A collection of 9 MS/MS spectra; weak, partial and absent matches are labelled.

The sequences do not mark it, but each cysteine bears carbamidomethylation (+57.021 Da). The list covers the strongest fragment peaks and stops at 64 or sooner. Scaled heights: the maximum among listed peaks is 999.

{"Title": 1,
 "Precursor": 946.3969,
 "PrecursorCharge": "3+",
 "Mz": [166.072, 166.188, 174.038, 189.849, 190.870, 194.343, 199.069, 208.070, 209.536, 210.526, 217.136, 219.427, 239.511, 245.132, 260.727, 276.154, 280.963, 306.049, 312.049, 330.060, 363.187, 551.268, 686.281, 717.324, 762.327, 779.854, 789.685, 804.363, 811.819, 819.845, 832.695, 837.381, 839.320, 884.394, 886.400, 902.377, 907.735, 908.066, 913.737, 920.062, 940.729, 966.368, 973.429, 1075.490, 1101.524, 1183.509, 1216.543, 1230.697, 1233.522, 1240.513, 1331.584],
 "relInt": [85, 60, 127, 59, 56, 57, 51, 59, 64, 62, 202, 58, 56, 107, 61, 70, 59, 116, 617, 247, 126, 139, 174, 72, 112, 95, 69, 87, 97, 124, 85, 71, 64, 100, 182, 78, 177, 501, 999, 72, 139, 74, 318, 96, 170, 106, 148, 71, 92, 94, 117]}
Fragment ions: y2 at 276.154 | y3 at 363.187 | y5 at 686.281 | y7 at 886.400 | y8 at 973.429 | y9 at 1101.524 | y9++ at 551.268 | y10 at 1216.543 | y11 at 1331.584 | y13++ at 779.854 | y14++ at 837.381 | b2 at 245.132 | y18-H3PO4++ at 1075.490 | y20-H3PO4++ at 1183.509 | b13-H3PO4++ at 762.327 | b14-H3PO4++ at 819.845 | a2 at 217.136 | prec-H3PO4+++ at 913.737 | prec-NH3+++ at 940.729
Interpretation: MLETDHS(+79.97)RNDNLDDKSTVCYSEK
Probability correct: 85%
Other candidates: MLET(+79.97)DHSRNDNLDDKSTVCYSEK, probability 15%
Chemical formula: C111H178N33O48PS2
Backbone bonds with an ion: 11 of 22

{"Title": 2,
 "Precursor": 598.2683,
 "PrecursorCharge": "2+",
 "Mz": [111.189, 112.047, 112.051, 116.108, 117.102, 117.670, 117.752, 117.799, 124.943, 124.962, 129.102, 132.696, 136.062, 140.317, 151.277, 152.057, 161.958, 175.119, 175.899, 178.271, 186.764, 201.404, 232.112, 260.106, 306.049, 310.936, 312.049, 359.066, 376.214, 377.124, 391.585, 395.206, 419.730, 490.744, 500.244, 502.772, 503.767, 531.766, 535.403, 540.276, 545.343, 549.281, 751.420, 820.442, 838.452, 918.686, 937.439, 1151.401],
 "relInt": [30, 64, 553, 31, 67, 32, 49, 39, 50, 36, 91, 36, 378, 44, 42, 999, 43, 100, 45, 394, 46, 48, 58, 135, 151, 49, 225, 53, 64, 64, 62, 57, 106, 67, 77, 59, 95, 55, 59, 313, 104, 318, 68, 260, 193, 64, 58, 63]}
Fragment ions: -
Interpretation: no reliable match

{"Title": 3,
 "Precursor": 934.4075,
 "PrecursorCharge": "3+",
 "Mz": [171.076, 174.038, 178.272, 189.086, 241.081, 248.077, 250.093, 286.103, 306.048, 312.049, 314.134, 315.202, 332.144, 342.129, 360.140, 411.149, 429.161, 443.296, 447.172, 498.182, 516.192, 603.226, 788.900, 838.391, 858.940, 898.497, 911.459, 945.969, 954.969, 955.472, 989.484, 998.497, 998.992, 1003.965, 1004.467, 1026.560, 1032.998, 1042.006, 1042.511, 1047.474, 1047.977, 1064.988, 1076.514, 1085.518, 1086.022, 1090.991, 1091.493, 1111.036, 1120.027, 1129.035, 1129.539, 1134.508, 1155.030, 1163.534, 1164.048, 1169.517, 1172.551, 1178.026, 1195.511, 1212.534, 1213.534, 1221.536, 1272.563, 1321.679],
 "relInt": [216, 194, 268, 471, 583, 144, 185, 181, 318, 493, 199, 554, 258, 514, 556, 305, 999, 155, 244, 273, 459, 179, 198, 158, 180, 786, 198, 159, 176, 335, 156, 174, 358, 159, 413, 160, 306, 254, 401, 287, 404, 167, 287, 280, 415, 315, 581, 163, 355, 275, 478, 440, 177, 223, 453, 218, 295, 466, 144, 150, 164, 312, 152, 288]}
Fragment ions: y3 at 315.202 | y4 at 443.296 | y8 at 898.497 | y9 at 1026.560 | y12 at 1321.679 | y19++ at 1003.965 | y20++ at 1047.474 | y21++ at 1090.991 | y22++ at 1134.508 | y23++ at 1178.026 | y24++ at 1221.536 | b3 at 360.140 | b4 at 447.172 | y15-H3PO4++ at 788.900 | y18-H3PO4++ at 911.459 | y19-H3PO4++ at 954.969 | y20-H3PO4++ at 998.497 | y21-H3PO4++ at 1042.006 | y22-H3PO4++ at 1085.518 | y23-H3PO4++ at 1129.035 | y23-NH3++ at 1169.517 | y24-H3PO4++ at 1172.551 | y24-H2O++ at 1212.534 | b2-H2O at 241.081 | b3-H2O at 342.129 | b4-H2O at 429.161 | b5-H2O at 516.192 | b6-H2O at 603.226 | a3 at 332.144 | internal TS-H2O at 171.076 | internal TS at 189.086 | y19-H3PO4++ M+1 at 955.472 | y20-H3PO4++ M+1 at 998.992 | y21-H3PO4++ M+1 at 1042.511 | y20++ M+1 at 1047.977 | y22-H3PO4++ M+1 at 1086.022 | y21++ M+1 at 1091.493 | y23-H3PO4++ M+1 at 1129.539
Interpretation: (+42.01)-TDTSSSSSSSSASS(+79.97)VSAHQPTQEKPAK
Probability correct: 45%
Other candidates: (+42.01)-TDTSSSSSSSSAS(+79.97)SVSAHQPTQEKPAK, probability 30%; (+42.01)-TDTSSSSSSSSASSVS(+79.97)AHQPTQEKPAK, probability 10%; (+42.01)-TDTSSSSSSSS(+79.97)ASSVSAHQPTQEKPAK, probability 5%

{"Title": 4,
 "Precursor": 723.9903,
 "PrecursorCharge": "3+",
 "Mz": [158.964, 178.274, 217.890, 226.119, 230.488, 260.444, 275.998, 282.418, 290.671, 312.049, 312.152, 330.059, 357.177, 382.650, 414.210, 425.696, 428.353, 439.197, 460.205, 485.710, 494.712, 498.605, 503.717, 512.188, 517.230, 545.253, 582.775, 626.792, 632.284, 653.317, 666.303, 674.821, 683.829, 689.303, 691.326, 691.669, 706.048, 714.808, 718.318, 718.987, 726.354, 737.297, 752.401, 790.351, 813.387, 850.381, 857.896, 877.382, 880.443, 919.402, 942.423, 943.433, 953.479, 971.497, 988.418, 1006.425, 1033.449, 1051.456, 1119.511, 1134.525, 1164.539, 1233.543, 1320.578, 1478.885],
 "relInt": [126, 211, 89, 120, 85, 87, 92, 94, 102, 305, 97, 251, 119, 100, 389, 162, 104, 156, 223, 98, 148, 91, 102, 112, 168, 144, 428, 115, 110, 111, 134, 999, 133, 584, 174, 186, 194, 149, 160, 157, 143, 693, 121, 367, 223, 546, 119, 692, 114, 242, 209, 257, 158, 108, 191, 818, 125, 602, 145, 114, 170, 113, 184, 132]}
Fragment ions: y5 at 545.253 | y6 at 632.284 | y7 at 689.303 | y8 at 790.351 | y9 at 877.382 | y9++ at 439.197 | y10 at 1006.425 | y10++ at 503.717 | y11 at 1119.511 | y12 at 1233.543 | y13 at 1320.578 | b4 at 512.188 | b6 at 737.297 | b7 at 850.381 | b7++ at 425.696 | b9 at 1051.456 | b10 at 1164.539 | b10++ at 582.775 | y8-CH4SO at 726.354 | y9-CH4SO at 813.387 | y10-CH4SO at 942.423 | y10-H2O at 988.418 | y10-H2O++ at 494.712 | b4-H3PO4 at 414.210 | b7-H3PO4 at 752.401 | b8-H2O at 919.402 | b8-H2O++ at 460.205 | b9-H3PO4 at 953.479 | b9-H2O at 1033.449 | b9-H2O++ at 517.230 | prec-H3PO4+++ at 691.326 | prec-NH3+++ at 718.318 | internal PQ at 226.119 | internal NIE at 357.177 | prec-H3PO4+++ M+1 at 691.669
Interpretation: RSST(+79.97)PQISNIESTGSGGM(+15.99)HK
Probability correct: 40%
Other candidates: RSS(+79.97)TPQISNIESTGSGGM(+15.99)HK, probability 30%; RS(+79.97)STPQISNIESTGSGGM(+15.99)HK, probability 30%

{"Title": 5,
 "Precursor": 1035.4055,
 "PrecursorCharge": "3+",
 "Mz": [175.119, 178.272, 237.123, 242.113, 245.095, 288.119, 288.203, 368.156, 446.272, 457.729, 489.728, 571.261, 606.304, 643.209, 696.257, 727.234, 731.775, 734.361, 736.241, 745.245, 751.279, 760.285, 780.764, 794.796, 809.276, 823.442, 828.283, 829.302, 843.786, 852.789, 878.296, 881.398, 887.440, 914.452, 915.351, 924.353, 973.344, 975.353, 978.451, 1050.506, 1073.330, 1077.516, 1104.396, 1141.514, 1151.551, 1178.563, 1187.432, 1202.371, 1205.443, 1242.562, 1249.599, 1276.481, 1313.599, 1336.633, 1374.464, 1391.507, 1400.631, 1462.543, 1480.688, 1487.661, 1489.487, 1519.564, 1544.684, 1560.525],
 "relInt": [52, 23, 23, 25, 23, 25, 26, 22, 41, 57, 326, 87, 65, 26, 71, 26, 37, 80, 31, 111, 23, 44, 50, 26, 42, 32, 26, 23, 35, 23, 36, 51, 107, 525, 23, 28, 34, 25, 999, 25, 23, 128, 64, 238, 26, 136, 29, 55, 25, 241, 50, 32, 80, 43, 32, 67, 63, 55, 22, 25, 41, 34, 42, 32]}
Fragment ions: y1 at 175.119 | y2 at 288.203 | y4 at 446.272 | y5 at 606.304 | y6 at 734.361 | y7 at 881.398 | y8 at 978.451 | y8++ at 489.728 | y9 at 1141.514 | y9++ at 571.261 | y10 at 1242.562 | y11 at 1313.599 | y12 at 1400.631 | y13 at 1487.661 | y14 at 1544.684 | b8 at 1073.330 | b9 at 1202.371 | b11 at 1374.464 | b12 at 1489.487 | b12++ at 745.245 | b13 at 1560.525 | b13++ at 780.764 | b14++ at 809.276 | b15++ at 852.789 | y8-CH4SO at 914.452 | y8-CH4SO++ at 457.729 | y9-CH4SO at 1077.516 | y10-CH4SO at 1178.563 | y11-CH4SO at 1249.599 | y12-CH4SO at 1336.633 | y14-CH4SO at 1480.688 | b6-H3PO4 at 727.234 | b7-H3PO4 at 828.283 | b8-H3PO4 at 975.353 | b9-H3PO4 at 1104.396 | b10-H3PO4 at 1205.443 | b10-H2O++ at 643.209 | b11-H3PO4 at 1276.481 | b12-H3PO4 at 1391.507 | b12-H3PO4++ at 696.257 | b12-H2O++ at 736.241 | b13-H3PO4 at 1462.543 | b13-H3PO4++ at 731.775 | b14-H3PO4 at 1519.564 | b14-H3PO4++ at 760.285 | b15-H2O++ at 843.786 | b18-H2O++ at 973.344 | internal PM(+15.99) at 245.095 | internal TAD at 288.119 | internal EHT at 368.156
Interpretation: M(+15.99)S(+79.97)DEEHTFETADAGSSATYPM(+15.99)QCSALR
Probability correct: 75%
Other candidates: M(+15.99)SDEEHT(+79.97)FETADAGSSATYPM(+15.99)QCSALR, probability 25%

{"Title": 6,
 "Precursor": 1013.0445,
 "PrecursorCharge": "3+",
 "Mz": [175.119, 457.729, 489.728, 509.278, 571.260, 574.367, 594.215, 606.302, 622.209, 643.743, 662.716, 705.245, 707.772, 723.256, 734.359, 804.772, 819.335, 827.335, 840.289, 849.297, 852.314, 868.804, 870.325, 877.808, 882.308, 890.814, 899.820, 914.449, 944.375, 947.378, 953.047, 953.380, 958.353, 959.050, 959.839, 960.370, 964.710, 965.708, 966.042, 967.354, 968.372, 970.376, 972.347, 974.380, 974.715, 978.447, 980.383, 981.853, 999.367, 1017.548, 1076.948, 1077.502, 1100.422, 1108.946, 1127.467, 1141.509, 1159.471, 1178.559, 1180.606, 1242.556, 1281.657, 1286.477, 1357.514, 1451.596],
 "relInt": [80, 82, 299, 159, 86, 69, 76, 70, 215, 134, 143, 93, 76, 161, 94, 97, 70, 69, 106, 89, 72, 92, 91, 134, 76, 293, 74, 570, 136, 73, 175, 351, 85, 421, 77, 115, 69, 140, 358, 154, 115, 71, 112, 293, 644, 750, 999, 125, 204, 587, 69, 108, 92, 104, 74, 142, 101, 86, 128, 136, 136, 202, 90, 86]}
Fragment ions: -
Interpretation: no peptide assigned

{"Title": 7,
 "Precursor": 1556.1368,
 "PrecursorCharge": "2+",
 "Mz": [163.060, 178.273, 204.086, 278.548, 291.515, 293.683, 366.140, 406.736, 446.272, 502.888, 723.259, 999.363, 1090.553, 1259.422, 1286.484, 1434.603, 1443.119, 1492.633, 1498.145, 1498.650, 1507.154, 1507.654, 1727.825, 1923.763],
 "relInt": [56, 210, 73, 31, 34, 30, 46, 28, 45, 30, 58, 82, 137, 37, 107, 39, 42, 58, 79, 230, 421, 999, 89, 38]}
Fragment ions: -
Interpretation: no peptide assigned

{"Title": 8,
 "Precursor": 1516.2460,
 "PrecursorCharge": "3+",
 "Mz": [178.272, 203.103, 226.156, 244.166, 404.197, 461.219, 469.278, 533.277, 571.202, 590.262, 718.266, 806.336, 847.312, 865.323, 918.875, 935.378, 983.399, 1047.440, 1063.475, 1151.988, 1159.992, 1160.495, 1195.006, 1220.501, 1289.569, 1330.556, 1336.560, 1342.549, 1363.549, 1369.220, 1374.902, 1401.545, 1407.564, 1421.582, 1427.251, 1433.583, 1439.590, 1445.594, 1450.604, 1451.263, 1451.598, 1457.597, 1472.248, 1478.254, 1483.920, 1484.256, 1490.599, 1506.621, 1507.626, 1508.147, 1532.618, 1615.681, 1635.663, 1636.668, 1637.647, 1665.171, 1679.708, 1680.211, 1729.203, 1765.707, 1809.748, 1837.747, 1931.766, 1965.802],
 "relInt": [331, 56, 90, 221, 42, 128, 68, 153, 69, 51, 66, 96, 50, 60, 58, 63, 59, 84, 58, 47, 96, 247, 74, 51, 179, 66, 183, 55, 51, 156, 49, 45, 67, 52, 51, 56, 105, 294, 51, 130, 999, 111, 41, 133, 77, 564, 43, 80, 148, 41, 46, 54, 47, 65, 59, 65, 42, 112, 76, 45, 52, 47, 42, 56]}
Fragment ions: -
Interpretation: unassigned

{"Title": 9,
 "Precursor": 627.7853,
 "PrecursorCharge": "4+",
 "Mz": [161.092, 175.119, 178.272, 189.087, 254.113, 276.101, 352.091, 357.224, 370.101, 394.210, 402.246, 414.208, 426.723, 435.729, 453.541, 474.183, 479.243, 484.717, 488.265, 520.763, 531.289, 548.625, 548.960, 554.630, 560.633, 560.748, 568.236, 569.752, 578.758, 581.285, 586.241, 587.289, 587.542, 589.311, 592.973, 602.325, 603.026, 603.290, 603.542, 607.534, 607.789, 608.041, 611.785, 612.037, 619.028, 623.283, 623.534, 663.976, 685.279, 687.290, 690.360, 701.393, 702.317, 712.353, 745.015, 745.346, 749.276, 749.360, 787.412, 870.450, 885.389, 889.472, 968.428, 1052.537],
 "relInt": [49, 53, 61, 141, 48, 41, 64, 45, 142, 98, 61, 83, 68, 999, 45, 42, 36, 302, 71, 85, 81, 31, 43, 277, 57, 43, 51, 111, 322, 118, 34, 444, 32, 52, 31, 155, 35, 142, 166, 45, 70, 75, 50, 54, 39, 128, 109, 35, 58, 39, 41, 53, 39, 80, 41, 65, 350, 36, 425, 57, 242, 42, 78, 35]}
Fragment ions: y1 at 175.119 | y3 at 402.246 | y4 at 531.289 | y5 at 602.325 | y6 at 701.393 | y8 at 889.472 | y9 at 1052.537 | y14+++ at 587.289 | y16+++ at 663.976 | y17+++ at 702.317 | y18+++ at 745.015 | b2 at 276.101 | b6 at 749.276 | b6-CH4SO at 685.279 | prec-H3PO4++++ at 603.290 | prec-CH4SO++++ at 611.785 | prec-H2O++++ at 623.283 | prec-NH3++++ at 623.534 | internal KDDD at 474.183 | prec-H3PO4++++ M+1 at 603.542 | prec-CH4SO++++ M+1 at 612.037 | y18+++ M+1 at 745.346
Interpretation: M(+15.99)QKDDDIRDRS(+79.97)YTSVAELNR
Probability correct: 80%
Other candidates: M(+15.99)QKDDDIRDRSY(+79.97)TSVAELNR, probability 10%; M(+15.99)QKDDDIRDRSYTS(+79.97)VAELNR, probability 5%

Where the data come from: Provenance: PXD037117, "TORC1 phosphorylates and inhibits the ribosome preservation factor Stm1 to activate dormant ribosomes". Species listed for the study: Saccharomyces cerevisiae and Homo sapiens. Analysis was carried out on Orbitrap Fusion Lumos.